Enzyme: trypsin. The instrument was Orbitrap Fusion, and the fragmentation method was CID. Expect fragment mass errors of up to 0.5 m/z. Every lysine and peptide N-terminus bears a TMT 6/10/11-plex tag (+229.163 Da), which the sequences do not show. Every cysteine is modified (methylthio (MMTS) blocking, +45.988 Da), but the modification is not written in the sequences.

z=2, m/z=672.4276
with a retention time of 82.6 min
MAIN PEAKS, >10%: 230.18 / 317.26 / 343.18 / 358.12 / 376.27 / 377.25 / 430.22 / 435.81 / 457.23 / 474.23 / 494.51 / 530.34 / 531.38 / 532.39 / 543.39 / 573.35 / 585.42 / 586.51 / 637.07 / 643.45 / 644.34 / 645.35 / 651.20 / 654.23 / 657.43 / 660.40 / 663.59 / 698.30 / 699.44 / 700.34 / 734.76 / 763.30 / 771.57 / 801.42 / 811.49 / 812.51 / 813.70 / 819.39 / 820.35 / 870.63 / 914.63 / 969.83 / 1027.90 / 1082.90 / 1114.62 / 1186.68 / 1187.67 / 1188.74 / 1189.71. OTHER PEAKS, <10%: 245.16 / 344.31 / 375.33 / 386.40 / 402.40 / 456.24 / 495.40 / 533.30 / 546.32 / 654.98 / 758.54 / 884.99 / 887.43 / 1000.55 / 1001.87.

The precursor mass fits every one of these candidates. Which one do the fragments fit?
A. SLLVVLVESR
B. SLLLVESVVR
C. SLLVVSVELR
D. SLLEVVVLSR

Best fit: D
Number of matched b and y ions: 7 for A, 8 for B, 6 for C and 13 for D.

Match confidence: 99%
Interpreted peaks:
245.16  y2-NH3
317.26  b1
375.33  y3
402.40  a2
430.22  b2
456.24  y4-H2O
474.23  y4
543.39  b3
573.35  y5
644.34  a4
663.59  p-H2O 2+
771.57  b5
801.42  y7
870.63  b6
914.63  y8
969.83  b7
1027.90  y9
1082.90  b8